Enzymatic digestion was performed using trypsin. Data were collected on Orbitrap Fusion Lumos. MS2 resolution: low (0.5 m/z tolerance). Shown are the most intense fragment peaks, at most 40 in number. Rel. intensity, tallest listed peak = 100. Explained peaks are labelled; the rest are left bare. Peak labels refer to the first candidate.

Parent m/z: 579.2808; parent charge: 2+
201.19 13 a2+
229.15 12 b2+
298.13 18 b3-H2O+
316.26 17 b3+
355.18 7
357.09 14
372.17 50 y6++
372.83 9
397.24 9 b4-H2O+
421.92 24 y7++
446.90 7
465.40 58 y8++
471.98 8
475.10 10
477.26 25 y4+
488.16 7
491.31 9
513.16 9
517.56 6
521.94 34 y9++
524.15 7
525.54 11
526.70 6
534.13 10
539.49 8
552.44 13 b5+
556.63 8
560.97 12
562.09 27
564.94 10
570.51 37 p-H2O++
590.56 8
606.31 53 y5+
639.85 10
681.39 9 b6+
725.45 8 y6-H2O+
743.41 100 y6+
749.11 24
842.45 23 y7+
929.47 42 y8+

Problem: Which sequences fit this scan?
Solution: DLSVHESQSR
Assignment confidence: firm, 99%